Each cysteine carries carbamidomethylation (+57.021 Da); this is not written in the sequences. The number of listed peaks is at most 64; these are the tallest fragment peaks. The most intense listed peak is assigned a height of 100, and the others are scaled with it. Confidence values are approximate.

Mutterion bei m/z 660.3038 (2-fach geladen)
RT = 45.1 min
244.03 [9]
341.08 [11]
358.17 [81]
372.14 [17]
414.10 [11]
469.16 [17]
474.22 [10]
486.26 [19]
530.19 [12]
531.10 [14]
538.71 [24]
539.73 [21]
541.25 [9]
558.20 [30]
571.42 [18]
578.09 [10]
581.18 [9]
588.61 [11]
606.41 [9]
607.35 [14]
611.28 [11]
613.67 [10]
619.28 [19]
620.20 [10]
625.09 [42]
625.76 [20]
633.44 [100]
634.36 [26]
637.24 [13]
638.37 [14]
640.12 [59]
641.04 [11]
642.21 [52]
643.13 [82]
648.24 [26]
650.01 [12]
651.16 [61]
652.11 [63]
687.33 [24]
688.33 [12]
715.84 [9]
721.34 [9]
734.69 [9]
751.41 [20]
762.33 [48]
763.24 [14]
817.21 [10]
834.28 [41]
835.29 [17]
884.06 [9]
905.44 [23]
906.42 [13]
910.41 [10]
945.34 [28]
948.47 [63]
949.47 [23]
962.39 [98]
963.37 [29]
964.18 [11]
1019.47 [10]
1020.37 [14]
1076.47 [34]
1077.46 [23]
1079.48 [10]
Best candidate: DQQWEFQPNK (high, 99%)
Modifications: none
Formula: C59H82N16O19
Theoretical neutral mass: 1318.5942 Da
Precursor error: -0.9 ppm
Explained intensity: 58%
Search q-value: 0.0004
Neutral mass: 1318.593 Da
Stretches of unproven order: D1-Q2, P8-K10
Fragment annotation:
* 244.03 = b_2
* 358.17 = y_3
* 372.14 = b_3
* 469.16 = y_4-NH3
* 486.26 = y_4
* 530.19 = a_4
* 538.71 = y_8++
* 541.25 = b_4-NH3
* 558.20 = b_4
* 633.44 = y_5
* 634.36 = y_5 isotope
* 651.16 = parent-H2O++
* 652.11 = parent-NH3++
* 687.33 = b_5
* 688.33 = b_5 isotope
* 762.33 = y_6
* 763.24 = y_6 isotope
* 834.28 = b_6
* 835.29 = b_6 isotope
* 945.34 = b_7-NH3
* 948.47 = y_7
* 949.47 = y_7 isotope
* 962.39 = b_7
* 963.37 = b_7 isotope
* 1076.47 = y_8
* 1077.46 = y_8 isotope

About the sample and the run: The sample was digested using trypsin. Method used for fragmentation: CID. MS2 resolution: low (0.5 m/z tolerance).